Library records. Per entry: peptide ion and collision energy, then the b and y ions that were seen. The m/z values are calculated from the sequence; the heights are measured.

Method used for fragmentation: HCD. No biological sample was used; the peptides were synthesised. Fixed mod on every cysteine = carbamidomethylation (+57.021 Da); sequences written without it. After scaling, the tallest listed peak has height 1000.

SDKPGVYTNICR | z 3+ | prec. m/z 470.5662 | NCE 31
175.119=181 = y1 | 203.066=97 = b2 | 224.620=28 = y3++ | 331.161=42 = b3 | 332.166=42 = y5++
335.150=486 = y2 | 424.711=42 = b8++ | 428.214=28 = b4 | 448.234=486 = y3 | 485.235=125 = b5
540.269=83 = y9++ | 562.277=1000 = y4 | 584.304=764 = b6 | 604.316=56 = y10++ | 663.324=917 = y5
747.367=181 = b7 | 826.388=208 = y6 | 848.415=42 = b8 | 962.458=42 = b9 | 982.477=42 = y8
1079.530=28 = y9

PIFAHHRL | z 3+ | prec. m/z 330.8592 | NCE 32
132.102=60 = y1 | 211.144=210 = b2 | 213.135=130 = y3++ | 281.664=750 = y4++ | 288.203=320 = y2
317.183=220 = y5++ | 358.213=100 = b3 | 390.717=260 = y6++ | 425.262=1000 = y3 | 429.250=30 = b4
562.321=570 = y4 | 633.358=670 = y5 | 780.426=310 = y6

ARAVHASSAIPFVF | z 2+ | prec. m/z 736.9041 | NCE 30
166.086=60 = y1 | 265.155=160 = y2 | 347.193=20 = b7++ | 390.709=80 = b8++ | 398.251=20 = b4
412.223=60 = y3 | 426.228=340 = b9++ | 482.770=430 = b10++ | 509.276=330 = y4 | 531.296=290 = b11++
535.310=30 = b5 | 604.830=180 = b12++ | 606.347=20 = b6 | 622.360=10 = y5 | 654.365=80 = b13++
693.379=10 = b7 | 780.429=10 = y7 | 851.448=150 = b9 | 964.532=1000 = b10 | 1208.653=90 = b12

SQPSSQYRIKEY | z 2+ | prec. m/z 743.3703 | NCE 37
182.081=50 = y1 | 216.098=350 = b2 | 400.183=50 = b4 | 439.219=50 = y3 | 543.783=20 = y8++
587.299=20 = y9++ | 635.825=90 = y10++ | 708.404=70 = y5 | 871.467=130 = y6 | 934.438=30 = b8
999.526=90 = y7 | 1086.558=250 = y8 | 1173.590=360 = y9 | 1175.617=20 = b10 | 1270.643=1000 = y10